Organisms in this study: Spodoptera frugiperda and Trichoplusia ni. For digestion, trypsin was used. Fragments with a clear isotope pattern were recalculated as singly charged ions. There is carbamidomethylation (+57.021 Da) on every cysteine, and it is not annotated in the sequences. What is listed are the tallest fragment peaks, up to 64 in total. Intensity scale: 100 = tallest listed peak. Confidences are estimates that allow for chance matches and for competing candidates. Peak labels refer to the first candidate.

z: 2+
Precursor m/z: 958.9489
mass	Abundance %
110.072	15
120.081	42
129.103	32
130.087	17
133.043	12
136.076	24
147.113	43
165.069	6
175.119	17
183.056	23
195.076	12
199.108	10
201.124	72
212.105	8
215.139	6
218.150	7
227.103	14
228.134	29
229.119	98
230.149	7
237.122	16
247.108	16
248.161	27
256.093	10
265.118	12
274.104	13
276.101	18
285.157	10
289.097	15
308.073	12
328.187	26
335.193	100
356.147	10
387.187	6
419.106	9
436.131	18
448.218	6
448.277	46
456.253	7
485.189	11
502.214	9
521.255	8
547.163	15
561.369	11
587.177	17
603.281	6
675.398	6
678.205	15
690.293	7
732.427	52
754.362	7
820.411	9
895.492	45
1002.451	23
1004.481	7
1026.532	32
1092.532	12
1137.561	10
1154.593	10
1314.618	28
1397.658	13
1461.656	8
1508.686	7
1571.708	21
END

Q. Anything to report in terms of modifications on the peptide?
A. Yes, as follows: oxidation on M5.

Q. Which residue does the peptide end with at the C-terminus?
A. K, that is, lysine.

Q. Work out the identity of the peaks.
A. y1 +K at 147.113; y2 +T at 248.161; y3 +S at 335.193; y4 +I at 448.277; y6 +NI at 675.398; y7 +G at 732.427; y8 +Y at 895.492; y9 +M at 1026.532; y10 +Q at 1154.593; y11 +C at 1314.618; y12 +M(+15.99) at 1461.656; b2 +DL at 229.119; b3 +V at 328.187; b5 +QM(+15.99) at 603.281; y1-H2O at 129.103; y1-NH3 at 130.087; y2-H2O at 230.149; y10-NH3 at 1137.561; y12-CH4SO at 1397.658; y13-H2O at 1571.708; a2 at 201.124; internal VQ at 228.134; internal QM(+15.99) at 276.101; internal GNI at 285.157; internal CQ at 289.097; internal M(+15.99)C at 308.073; internal QM(+15.99)C at 436.131; internal YGNI at 448.218; C(cam) immonium at 133.043; Y immonium at 136.076

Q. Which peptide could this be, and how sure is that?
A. {"DLVQM(+15.99)CQMYGNIISTK": "99%"}